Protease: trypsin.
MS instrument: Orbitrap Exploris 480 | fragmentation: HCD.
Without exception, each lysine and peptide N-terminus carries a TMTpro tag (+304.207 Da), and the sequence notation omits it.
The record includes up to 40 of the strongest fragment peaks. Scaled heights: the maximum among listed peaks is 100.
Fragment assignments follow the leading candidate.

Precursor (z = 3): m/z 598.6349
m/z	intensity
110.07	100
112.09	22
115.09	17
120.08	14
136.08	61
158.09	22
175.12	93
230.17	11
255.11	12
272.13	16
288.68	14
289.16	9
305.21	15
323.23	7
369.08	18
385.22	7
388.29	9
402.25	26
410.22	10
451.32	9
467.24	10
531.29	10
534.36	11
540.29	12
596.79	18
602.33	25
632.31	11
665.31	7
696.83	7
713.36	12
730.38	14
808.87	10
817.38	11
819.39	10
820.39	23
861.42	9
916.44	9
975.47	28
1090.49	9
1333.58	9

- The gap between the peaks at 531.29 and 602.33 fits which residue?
  Delta = 71.04; match: alanine (A) (residue mass 71.04).

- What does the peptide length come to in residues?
  It contains 12 residues.

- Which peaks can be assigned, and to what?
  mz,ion
112.09,imm R-17
158.09,y1-17
175.12,y1
272.13,y2-17
288.68,b2(2+)
289.16,y2
305.21,cleaved tag
385.22,y3-17
402.25,y3
410.22,b4(2+)
467.24,b5(2+)
531.29,y4
596.79,b7(2+)
602.33,y5
632.31,b8(2+)
696.83,b9(2+)
713.36,y6-17
730.38,y6
861.42,y7
916.44,b5-17
975.47,y8
1090.49,y9
1333.58,y11

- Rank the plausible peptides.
  RDQDNMQAELNR
Estimated confidence: high, 99%